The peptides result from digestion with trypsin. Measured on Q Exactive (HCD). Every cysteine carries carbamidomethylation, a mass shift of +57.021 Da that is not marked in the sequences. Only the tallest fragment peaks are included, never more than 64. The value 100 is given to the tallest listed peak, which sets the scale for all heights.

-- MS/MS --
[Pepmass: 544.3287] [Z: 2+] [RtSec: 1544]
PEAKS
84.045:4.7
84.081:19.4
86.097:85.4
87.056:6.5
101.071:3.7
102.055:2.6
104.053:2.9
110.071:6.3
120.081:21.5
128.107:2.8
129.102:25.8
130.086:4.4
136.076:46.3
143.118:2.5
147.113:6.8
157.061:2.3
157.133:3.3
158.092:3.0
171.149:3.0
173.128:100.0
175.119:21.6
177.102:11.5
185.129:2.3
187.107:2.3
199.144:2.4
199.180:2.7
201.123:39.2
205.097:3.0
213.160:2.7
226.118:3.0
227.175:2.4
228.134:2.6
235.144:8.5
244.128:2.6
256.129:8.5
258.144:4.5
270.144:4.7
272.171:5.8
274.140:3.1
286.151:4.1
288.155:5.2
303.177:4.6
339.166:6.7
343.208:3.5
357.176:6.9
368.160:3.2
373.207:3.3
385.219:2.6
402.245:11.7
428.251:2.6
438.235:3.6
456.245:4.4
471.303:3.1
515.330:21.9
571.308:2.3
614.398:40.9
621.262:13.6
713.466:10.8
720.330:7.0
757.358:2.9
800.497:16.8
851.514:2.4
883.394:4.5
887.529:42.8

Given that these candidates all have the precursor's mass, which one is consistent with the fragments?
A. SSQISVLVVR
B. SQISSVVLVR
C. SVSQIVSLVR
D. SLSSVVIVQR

It's D: SLSSVVIVQR.

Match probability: 99%
Assignments: [(84.045, "immonium Q-NH3"), (86.097, "immonium L/I"), (101.071, "immonium Q"), (158.092, "y1-NH3"), (171.149, "VV-CO internal"), (173.128, "a2"), (175.119, "y1"), (187.107, "SV internal"), (199.144, "VV internal"), (201.123, "b2"), (213.160, "VI internal"), (228.134, "VQ internal"), (256.129, "SSV-H2O internal"), (270.144, "b3-H2O"), (274.140, "SSV internal"), (286.151, "y2-NH3"), (288.155, "b3"), (303.177, "y2"), (357.176, "b4-H2O"), (373.207, "SSVV internal"), (385.219, "y3-NH3"), (402.245, "y3"), (456.245, "b5-H2O"), (515.330, "y4"), (614.398, "y5"), (713.466, "y6"), (800.497, "y7"), (887.529, "y8")]